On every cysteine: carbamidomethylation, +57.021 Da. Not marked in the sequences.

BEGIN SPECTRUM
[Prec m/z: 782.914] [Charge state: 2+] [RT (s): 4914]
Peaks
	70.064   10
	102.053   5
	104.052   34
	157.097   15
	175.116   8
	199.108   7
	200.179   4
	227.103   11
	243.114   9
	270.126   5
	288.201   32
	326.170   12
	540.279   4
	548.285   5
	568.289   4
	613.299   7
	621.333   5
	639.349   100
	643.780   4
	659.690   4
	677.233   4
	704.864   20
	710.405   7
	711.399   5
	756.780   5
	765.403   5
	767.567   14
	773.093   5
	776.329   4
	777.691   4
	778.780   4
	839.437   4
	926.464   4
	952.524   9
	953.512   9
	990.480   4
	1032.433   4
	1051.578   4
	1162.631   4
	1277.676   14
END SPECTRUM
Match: GVMPEVIEAVHDLR [0.99]
PTMs: none
Elemental formula: C68H113N19O21S
Theoretical neutral mass: 1563.8079 Da
Cleavages seen: 10 of 13
Protein: A-type ATP synthase subunit I (atpI, I3R1C6)
Residues: 17-30
Protein's organism: Haloferax mediterranei
Observed mass: 1563.813 Da
Order not shown by the fragments: G1-V2, P4-E5, H11-D12
Peak assignments: {"imm(P)": 70.064, "imm(E)": 102.053, "imm(M)": 104.052, "b2": 157.097, "y1": 175.116, "PE-CO internal": 199.108, "PE internal": 227.103, "b3-H2O": 270.126, "y2": 288.201, "PEV internal": 326.170, "y4": 540.279, "b6": 613.299, "y5": 639.349, "y12²⁺": 704.864, "y6": 710.405, "y7": 839.437, "b9": 926.464, "y8": 952.524, "y9": 1051.578, "y10-H2O": 1162.631, "y11": 1277.676}

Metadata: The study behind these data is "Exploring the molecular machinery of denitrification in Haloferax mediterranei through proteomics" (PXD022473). Sampled organism(s): Haloferax mediterranei ATCC 33500. Conditions of this sample: strain: R-4 (ATCC 33500); material: membrane fraction (detergent micelles); genotype: wild type; treatment: anaerobic with 50 mM nitrate (denitrifying); time: 6 days anaerobic incubation; medium: 20% salt water with 0.5% yeast extract; extract: Triton X-100 solubilised membrane proteins; method: reversed-phase peptide LC, positive ESI QTOF, Auto MS/MS. The proteins had been digested by trypsin. Precursor fragmentation: CID.